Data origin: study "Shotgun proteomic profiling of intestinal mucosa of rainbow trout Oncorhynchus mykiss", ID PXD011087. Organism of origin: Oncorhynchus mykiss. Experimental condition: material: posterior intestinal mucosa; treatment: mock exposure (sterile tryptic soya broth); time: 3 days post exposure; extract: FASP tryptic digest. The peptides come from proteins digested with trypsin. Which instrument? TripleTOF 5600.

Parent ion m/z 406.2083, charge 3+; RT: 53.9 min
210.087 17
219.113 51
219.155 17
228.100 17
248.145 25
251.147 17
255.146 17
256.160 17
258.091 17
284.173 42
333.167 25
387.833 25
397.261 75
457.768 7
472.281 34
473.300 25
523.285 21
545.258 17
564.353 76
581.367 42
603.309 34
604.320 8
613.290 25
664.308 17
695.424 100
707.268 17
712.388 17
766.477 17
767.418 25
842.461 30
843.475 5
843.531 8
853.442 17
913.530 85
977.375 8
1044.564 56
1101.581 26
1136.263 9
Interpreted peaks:
y2 +HK	284.173
y3 +L	397.261
y5 +AI	581.367
y6 +N	695.424
y8 +AF	913.530
y9 +M	1044.564
y10 +G	1101.581
b7	707.268
y5-17	564.353
internal-AF	219.113
Shortlist:
1. DGMAFNAILHK: possible
2. DGMAFNALIHK: possible
The sequence fits with Ile and with Leu.